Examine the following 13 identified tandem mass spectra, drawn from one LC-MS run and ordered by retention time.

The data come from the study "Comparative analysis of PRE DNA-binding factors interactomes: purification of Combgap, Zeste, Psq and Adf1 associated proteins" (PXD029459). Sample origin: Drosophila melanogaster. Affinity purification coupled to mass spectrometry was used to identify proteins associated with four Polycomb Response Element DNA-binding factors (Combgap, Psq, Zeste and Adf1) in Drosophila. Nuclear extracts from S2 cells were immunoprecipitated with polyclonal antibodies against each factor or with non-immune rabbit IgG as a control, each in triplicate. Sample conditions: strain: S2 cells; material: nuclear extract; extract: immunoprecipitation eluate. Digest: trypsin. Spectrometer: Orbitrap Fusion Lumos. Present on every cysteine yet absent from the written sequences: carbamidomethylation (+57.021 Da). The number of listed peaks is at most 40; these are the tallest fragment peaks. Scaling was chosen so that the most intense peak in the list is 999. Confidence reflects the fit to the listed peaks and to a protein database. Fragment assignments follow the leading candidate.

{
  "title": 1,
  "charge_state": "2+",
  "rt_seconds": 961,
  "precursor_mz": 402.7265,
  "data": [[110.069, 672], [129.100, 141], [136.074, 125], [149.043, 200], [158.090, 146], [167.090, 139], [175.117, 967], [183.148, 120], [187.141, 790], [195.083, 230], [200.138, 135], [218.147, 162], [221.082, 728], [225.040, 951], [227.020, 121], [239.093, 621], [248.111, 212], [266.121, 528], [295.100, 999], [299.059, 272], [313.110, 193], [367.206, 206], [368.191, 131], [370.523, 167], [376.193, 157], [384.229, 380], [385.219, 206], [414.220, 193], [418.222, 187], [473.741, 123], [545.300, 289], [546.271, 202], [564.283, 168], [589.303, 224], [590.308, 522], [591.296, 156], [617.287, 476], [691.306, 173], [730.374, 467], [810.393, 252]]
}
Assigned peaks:
y2 +AK 218.15
y4 +AE 418.22
y6 +TA 590.31
y2-18 200.14
a2 187.14
Proposed sequence: TITAAEAK (0.90)
Modifications: none
Protein: Otefin (Ote, P20240)
Taxon: Drosophila melanogaster
Neutral mass: 803.438 Da
Order not shown by the fragments: T1-I2, T3-A4, A5-E6, A7-K8

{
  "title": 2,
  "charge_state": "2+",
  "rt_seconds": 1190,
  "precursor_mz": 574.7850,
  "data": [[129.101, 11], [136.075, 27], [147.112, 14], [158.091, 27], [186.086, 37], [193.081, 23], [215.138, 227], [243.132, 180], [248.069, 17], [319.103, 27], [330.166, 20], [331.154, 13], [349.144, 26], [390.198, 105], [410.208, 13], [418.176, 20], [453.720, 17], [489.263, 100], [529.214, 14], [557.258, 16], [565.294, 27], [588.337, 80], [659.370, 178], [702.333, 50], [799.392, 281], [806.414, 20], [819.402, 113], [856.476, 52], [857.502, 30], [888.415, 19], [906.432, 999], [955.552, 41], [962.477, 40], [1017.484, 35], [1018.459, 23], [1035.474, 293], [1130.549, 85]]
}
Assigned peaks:
y1 +K 147.11
y4 +GGE 390.20
y5 +V 489.26
y6 +V 588.34
y7 +A 659.37
y8 +C 819.40
y8(2+) 410.21
y9 +S 906.43
y9(2+) 453.72
y10 +E 1035.47
b2 +IE 243.13
b3 +S 330.17
y1-18 129.10
y9-18 888.42
y10-17 1018.46
a2 215.14
SC internal 248.07
SCA internal 319.10
SCAV internal 418.18
Proposed sequence: IESCAVVGGEK (0.99)
Modifications: only the fixed ones
Protein: LP18708p (nocte, Q9W2U7)
Taxon: Drosophila melanogaster
Neutral mass: 1147.555 Da
Order not shown by the fragments: G8-E10

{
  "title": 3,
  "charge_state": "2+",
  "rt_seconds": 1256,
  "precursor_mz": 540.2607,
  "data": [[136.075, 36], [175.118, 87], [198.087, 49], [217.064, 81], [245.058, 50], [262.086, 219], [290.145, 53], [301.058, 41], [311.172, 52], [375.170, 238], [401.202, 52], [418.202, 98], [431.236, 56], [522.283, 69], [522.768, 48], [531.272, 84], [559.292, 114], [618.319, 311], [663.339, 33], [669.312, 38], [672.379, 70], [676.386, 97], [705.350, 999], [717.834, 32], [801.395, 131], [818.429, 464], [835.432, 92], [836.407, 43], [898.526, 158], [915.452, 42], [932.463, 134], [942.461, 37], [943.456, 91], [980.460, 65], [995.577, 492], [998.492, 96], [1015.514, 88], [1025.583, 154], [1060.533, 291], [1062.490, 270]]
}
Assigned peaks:
y1 +R 175.12
y2 +D 290.15
y3 +Q 418.20
y5 +SI 618.32
y6 +S 705.35
y7 +L 818.43
b2 +M(ox)N 262.09
b3 +L 375.17
y7-17(2+) 401.20
y8-17 915.45
b2-64 198.09
b2-17 245.06
b3-64 311.17
Proposed sequence: M(ox)NLSSIQDR (0.99)
Modifications: oxidation on M1
Protein: ADP-ribosylation factor-like protein 8 (Arl8, Q9VHV5)
Taxon: Drosophila melanogaster
Neutral mass: 1078.507 Da
Order not shown by the fragments: M1-N2, S5-I6

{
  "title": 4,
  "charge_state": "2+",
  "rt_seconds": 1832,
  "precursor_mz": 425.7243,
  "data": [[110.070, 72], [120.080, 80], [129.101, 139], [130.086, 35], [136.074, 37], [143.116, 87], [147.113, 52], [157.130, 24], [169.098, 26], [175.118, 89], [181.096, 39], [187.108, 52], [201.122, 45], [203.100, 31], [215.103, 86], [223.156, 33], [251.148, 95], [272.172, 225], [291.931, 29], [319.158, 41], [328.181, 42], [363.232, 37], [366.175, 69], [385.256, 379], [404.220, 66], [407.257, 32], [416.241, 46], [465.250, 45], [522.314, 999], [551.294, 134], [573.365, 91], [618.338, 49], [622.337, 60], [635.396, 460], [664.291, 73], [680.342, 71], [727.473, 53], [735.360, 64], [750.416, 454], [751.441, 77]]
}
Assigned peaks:
y1 +R 175.12
y4 +ATG 404.22
y5 +F 551.29
y6 +E 680.34
a2 143.12
imm. F 120.08
Proposed sequence: GLEFATGR (0.90)
Modifications: none
Protein: Haloacid dehalogenase-like hydrolase domain-containing protein 2 (15010468, Q9VLM9)
Taxon: Drosophila melanogaster
Neutral mass: 849.434 Da
Order not shown by the fragments: G1-L2, A5-G7

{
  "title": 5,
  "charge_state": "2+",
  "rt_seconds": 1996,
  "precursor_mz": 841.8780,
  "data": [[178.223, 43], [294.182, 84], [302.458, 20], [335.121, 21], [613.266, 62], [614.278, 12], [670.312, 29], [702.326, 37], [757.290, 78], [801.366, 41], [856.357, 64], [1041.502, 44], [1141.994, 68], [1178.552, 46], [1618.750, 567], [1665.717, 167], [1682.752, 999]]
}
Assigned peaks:
y2 +FK 294.18
y5 +GM(ox)D 613.27
y9 1041.50
y10 +H 1178.55
b6 757.29
b7 +V 856.36
y12-17(2+) 702.33
precursor 1682.75
Proposed sequence: FDQNHDVTIGM(ox)DFK (0.90)
Modifications: oxidation on M11
Protein: Rab-related protein 4 (Rab18, O18337)
Taxon: Drosophila melanogaster
Neutral mass: 1681.741 Da
Order not shown by the fragments: F1-N4, T8-I9, G10-D12, F13-K14

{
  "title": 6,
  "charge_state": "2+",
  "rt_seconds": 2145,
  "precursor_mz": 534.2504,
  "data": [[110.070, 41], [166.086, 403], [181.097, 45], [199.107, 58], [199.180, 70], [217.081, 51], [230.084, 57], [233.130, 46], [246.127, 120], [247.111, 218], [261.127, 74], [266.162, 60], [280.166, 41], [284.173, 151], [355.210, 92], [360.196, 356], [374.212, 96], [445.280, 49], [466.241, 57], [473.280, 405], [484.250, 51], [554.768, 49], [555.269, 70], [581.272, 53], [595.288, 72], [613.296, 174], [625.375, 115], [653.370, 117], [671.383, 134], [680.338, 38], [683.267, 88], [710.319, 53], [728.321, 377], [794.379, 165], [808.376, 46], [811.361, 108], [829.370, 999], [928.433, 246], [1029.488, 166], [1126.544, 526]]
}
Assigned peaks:
y4 466.24
y5 +D 581.27
y6 +V 680.34
y7 +N 794.38
a2 246.13
Proposed sequence: CLNVDFGSR (0.90)
Modifications: only the fixed ones
Protein: Acinus, isoform A (Acn, Q9VJ12)
Taxon: Drosophila melanogaster
Neutral mass: 1066.486 Da
Order not shown by the fragments: C1-L2, F6-R9
Another precursor seems to contribute: VM(ox)ILPTVTDEEAHK [z=3] - b2 247.11, y2 284.17, y3 355.21, b3 360.20, b4 473.28, y4 484.25, y5 613.30, b6 671.38, y6 728.32, y7 829.37, y8 928.43, y9 1029.49, y10 1126.54

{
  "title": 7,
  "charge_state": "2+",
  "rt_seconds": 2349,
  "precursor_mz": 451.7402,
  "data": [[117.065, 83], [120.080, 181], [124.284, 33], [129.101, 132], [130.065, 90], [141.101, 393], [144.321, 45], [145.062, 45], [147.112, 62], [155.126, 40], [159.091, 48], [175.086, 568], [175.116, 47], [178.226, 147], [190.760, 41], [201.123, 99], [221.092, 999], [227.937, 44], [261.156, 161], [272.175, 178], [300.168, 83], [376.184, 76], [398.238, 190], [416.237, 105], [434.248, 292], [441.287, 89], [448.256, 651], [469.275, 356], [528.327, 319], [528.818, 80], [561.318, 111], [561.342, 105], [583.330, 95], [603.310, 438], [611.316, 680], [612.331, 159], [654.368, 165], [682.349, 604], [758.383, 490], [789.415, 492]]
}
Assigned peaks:
y1 +K 147.11
y2 +N 261.16
y3 +D 376.18
y5 +NL 603.31
b2 +LW 300.17
y1-18 129.10
a2 272.18
imm. W 159.09
Proposed sequence: LWNLDNK (0.85)
Modifications: none
Protein: Connector of kinase to AP-1, isoform E (Cka, D3DML3)
Taxon: Drosophila melanogaster
Neutral mass: 901.466 Da
Order not shown by the fragments: L1-W2, N3-L4

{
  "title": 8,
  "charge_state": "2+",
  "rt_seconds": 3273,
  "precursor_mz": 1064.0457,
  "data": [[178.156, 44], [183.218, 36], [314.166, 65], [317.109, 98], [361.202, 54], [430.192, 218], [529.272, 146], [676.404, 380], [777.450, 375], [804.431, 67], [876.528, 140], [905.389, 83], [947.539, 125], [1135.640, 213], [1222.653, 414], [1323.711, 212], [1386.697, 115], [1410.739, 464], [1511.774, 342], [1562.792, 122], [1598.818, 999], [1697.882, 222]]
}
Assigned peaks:
y6 676.40
y7 +T 777.45
y8 +V 876.53
y9 +A 947.54
y11 +ST 1135.64
y12 +S 1222.65
y13 +T 1323.71
y14 +S 1410.74
y15 +T 1511.77
y16 +S 1598.82
y17 +V 1697.88
b4 317.11
b5 +L 430.19
b6 +V 529.27
Proposed sequence: DSGGLVSTSTSSTAVTPTAIFK (0.99)
Modifications: none
Protein: Activator protein 4 (crp, Q9V406)
Taxon: Drosophila melanogaster
Neutral mass: 2126.077 Da
Order not shown by the fragments: D1-G4, S12-T13, P17-K22

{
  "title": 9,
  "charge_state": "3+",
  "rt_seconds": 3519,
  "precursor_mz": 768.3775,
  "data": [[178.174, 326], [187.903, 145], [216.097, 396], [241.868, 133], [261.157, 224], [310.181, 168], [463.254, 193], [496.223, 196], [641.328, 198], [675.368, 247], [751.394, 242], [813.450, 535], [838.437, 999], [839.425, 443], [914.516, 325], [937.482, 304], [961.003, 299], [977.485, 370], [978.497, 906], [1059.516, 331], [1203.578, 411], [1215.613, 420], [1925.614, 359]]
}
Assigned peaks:
y2 +YK 310.18
y6 751.39
y7 +S 838.44
y8 +V 937.48
y10 +DY 1215.61
b10 1203.58
Proposed sequence: LANKEQEFQDYVSQIAEYK (0.90)
Modifications: none
Protein: Pre-mRNA-splicing regulator female-lethal(2)D (fl(2)d, Q9Y091)
Taxon: Drosophila melanogaster
Neutral mass: 2302.111 Da
Order not shown by the fragments: L1-Q9, Q14-E17, Y18-K19

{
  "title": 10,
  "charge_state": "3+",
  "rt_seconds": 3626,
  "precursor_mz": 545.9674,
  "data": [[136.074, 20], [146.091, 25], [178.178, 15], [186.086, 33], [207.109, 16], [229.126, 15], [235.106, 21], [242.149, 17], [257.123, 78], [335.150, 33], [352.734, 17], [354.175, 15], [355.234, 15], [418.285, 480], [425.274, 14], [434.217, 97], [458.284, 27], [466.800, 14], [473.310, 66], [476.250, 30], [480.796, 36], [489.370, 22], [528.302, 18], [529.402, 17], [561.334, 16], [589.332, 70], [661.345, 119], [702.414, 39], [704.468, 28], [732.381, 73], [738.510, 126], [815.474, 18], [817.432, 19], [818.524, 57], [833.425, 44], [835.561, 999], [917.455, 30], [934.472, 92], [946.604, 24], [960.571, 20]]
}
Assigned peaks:
y2 +CR 335.15
y3 +V 434.22
y5 +NL 661.35
y6 +A 732.38
y7 +T 833.43
y8 +T 934.47
b2 +YA 235.11
b4 +IQ 476.25
b5 +L 589.33
b6 +I 702.41
y8-17 917.46
a2 207.11
a5 561.33
IQL internal 355.23
imm. Y 136.07
Proposed sequence: YAIQLITTANLVCR (0.99)
Modifications: only the fixed ones
Protein: RuvB-like helicase 2 (rept, Q9V3K3)
Taxon: Drosophila melanogaster
Neutral mass: 1634.880 Da
Order not shown by the fragments: Y1-A2, I3-Q4, N10-L11, C13-R14

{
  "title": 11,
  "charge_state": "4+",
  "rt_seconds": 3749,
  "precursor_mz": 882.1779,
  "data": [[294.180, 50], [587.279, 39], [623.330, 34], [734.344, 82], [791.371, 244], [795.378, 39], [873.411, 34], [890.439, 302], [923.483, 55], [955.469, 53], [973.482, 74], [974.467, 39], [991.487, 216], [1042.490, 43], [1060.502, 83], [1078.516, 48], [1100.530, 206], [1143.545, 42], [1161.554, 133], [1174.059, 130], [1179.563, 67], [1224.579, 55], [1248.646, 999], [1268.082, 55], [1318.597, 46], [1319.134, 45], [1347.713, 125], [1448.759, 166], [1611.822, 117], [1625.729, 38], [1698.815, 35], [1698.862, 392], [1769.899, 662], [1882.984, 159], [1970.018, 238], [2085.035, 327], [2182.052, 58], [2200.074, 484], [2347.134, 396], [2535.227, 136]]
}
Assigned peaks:
y2 +FK 294.18
y5 +SLE 623.33
y7 +GD 795.38
y8 +K 923.48
y11 +PLD 1248.65
y12 +V 1347.71
y13 +T 1448.76
y14 +Y 1611.82
y15 +S 1698.86
y16 +A 1769.90
y17 +L 1882.98
y18 +S 1970.02
y19 +D 2085.04
y20 +D 2200.07
y20(2+) 1100.53
y21 +F 2347.13
y21(2+) 1174.06
y22(2+) +T 1224.58
y23 +S 2535.23
b5 587.28
b6 +F 734.34
b7 +G 791.37
b8 +V 890.44
b9 +T 991.49
b10 +S 1078.52
b11 +T 1179.56
y20-18 2182.05
b8-17 873.41
b9-18 973.48
b9-17 974.47
b10-18 1060.50
b11-18 1161.55
b15-18 1625.73
Proposed sequence: KNENTFGVTSTFDDSLASYTVPLDKGDSLEFK (0.99)
Modifications: none
Protein: Ataxin-2 homolog (Atx2, Q8SWR8)
Taxon: Drosophila melanogaster
Neutral mass: 3524.682 Da
Order not shown by the fragments: K1-T5, P22-D24, G26-D27, S28-E30, F31-K32

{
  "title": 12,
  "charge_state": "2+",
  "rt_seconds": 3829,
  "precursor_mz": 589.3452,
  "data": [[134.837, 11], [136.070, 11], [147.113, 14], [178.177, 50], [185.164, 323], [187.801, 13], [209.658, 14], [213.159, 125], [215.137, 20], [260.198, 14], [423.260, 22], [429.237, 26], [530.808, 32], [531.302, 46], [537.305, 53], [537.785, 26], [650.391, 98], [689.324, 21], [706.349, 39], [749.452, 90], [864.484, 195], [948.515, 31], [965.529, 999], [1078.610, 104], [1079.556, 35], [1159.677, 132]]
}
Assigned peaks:
y1 +K 147.11
y2 +L 260.20
y3 +Y 423.26
y4 +N 537.31
y5 +L 650.39
y6 +V 749.45
y7 +D 864.48
y8 +T 965.53
y9 +L 1078.61
b2 +VL 213.16
b4 +TD 429.24
y8-17 948.52
y9-18(2+) 530.81
y9-17(2+) 531.30
a2 185.16
LT internal 215.14
Proposed sequence: VLTDVLNYLK (0.99)
Modifications: none
Protein: GH01576p (msk, Q86NK4)
Taxon: Drosophila melanogaster
Neutral mass: 1176.676 Da
Order not shown by the fragments: none

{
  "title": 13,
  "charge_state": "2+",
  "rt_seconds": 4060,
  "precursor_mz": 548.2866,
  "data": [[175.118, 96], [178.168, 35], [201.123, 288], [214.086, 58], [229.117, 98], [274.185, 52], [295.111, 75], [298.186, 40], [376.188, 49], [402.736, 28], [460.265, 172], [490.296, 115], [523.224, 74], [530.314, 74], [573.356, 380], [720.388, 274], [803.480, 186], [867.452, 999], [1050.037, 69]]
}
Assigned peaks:
y1 +R 175.12
y2 +V 274.19
y3 +W 460.27
y4 +I 573.36
y5 +M(ox) 720.39
y6 +F 867.45
b2 +DL 229.12
b3 +F 376.19
b4 +M(ox) 523.22
a2 201.12
FM(ox) internal 295.11
Proposed sequence: DLFM(ox)IWVR (0.99)
Modifications: oxidation on M4
Protein: Dolichyl-phosphate beta-glucosyltransferase (wol, Q9VLQ1)
Taxon: Drosophila melanogaster
Neutral mass: 1094.559 Da
Order not shown by the fragments: D1-L2